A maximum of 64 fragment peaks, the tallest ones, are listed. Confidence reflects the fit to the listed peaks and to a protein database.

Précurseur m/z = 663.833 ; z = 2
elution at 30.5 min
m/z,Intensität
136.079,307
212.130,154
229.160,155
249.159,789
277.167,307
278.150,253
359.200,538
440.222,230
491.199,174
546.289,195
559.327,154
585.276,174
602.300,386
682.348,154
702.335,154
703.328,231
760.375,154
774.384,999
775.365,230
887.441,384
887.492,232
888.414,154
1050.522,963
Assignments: 136.08 imm(Y), 249.16 a2, 277.17 b2, 359.20 y3, 440.22 b3, 585.28 y5-NH3, 602.30 y5, 703.33 y6, 774.38 y7, 887.44 y8, 1050.52 y9
Call: YLYIATNEPDK
Confidence in the match: 99%
Chemical formula: C61H91N13O20 | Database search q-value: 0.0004 | Precursor neutral mass: 1325.651 Da | Order taken from the database: Y1-L2, N7-E8, P9-K11

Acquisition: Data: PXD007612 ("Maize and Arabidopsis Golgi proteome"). Organisms in this study: Arabidopsis thaliana and Zea mays. The study compares the proteomes of ER and Golgi membranes isolated by flotation centrifugation from etiolated maize coleoptiles and young Arabidopsis leaves, focusing on cell wall synthesis enzymes. Maize Golgi membranes were further separated by free-flow electrophoresis into fractions to examine how the proteins are distributed across them. Digestion was done with trypsin. The instrument used was TripleTOF 5600.